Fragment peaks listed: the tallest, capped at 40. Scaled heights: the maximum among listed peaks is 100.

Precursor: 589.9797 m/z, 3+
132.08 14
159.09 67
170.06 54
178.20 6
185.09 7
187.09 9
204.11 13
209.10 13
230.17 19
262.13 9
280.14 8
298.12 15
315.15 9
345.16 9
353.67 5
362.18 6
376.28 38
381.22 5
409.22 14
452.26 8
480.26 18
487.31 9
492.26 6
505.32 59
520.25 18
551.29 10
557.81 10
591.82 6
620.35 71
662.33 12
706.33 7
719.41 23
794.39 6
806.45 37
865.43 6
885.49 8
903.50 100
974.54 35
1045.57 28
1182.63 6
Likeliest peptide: WQATVHAAPSVDEK(+229.16)
Match confidence: very strong
Mass error: +1.0 ppm; Backbone bonds with an ion: 10 of 13; Source protein: Large ribosomal subunit protein mL65 (Mrps30, Q9D0G0); Protein's organism: Mus musculus; Observed mass: 1766.917 Da; Order not fixed by the main ion series: W1-Q2, A3-V5
Fragment ions:
y1	376.28
y2	505.32
y3	620.35
y4	719.41
y5	806.45
y6	903.50
y6++	452.26
y7	974.54
y8	1045.57
y9	1182.63
y9++	591.82
b2	315.15
b6++	362.18
b7	794.39
b8	865.43
y2-H2O	487.31
y6-H2O	885.49
b2-NH3	298.12
b6-NH3	706.33
b6-NH3++	353.67
internal PS	185.09
internal HA	209.10
internal HAA	280.14
internal ATVH	409.22
imm. W	159.09
cleaved tag	230.17

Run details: The specimen is from Mus musculus. Recorded for this sample: run type: fraction series; material: liver; genotype: Hlcs floxed; time: 24 h fasted; tmt mix: eGFP-injected control and iCre-injected Hlcs liver knockout; fraction: 22. Proteolysis was carried out with trypsin. These are HCD spectra acquired on Orbitrap Fusion Lumos.